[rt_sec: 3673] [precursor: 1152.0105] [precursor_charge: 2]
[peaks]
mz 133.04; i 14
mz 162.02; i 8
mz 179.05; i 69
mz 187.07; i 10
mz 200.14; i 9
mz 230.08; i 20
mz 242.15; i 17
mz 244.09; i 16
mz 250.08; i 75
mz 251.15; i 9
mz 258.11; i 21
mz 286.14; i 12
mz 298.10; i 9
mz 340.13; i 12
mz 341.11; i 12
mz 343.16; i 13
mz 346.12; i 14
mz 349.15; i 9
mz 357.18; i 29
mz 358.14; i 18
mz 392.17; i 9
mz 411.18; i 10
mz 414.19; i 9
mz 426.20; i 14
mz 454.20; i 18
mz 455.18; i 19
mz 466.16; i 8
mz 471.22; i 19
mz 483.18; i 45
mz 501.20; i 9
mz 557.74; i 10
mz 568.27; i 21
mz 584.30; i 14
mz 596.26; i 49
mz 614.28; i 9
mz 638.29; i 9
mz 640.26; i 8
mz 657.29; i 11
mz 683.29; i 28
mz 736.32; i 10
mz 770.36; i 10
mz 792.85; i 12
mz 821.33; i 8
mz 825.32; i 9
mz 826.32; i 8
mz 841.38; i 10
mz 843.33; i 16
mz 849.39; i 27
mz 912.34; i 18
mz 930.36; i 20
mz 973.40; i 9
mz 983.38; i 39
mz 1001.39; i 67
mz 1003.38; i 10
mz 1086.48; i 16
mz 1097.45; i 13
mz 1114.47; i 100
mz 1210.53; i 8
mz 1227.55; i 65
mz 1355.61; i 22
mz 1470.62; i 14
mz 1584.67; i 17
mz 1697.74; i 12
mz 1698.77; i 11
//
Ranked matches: {"NAC[Carbamidomethyl]HLSC[Carbamidomethyl]SALLQDNIADAVAC[Carbamidomethyl]": 0.99}
Molecular formula: C92H151N29O34S3
Theoretical neutral mass: 2302.0140 Da
Mass error: -3.3 ppm
Share of listed intensity explained: 81%
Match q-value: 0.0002
Taxon: Homo sapiens
Order taken from the database: N1-C3, A16-A18
Peak identities: imm. C(cam) at 133.04, y1 at 179.05, int AD at 187.07, int DN at 230.08, int LQ at 242.15, int QD at 244.09, y2 at 250.08, int HL at 251.15, int ADA at 258.11, int DAV at 286.14, int C[Carbamidomethyl]H at 298.10, int DNI at 343.16, b3 at 346.12, y3 at 349.15, int LQD at 357.18, int C[Carbamidomethyl]HL at 411.18, int DNIA at 414.19, a4 at 455.18, int LQDN at 471.22, b4 at 483.18, b10^2 at 557.74, a5 at 568.27, b5 at 596.26, b11^2 at 614.28, b6 at 683.29, b14^2 at 792.85, b7-H2O at 825.32, b7 at 843.33, b15^2 at 849.39, b8-H2O at 912.34, b8 at 930.36, b9-H2O at 983.38, b9 at 1001.39, y20-NH3^2 at 1086.48, b10-NH3 at 1097.45, b10 at 1114.47, b11-NH3 at 1210.53, b11 at 1227.55, b12 at 1355.61, b13 at 1470.62, b14 at 1584.67

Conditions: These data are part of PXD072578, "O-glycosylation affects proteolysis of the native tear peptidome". Organism of origin: Homo sapiens. Experimental condition: material: tear fluid; extract: endogenous peptides (10 kDa filtrate). Protease digestion: not performed. The instrument in this experiment was Orbitrap Eclipse; ions were fragmented by HCD.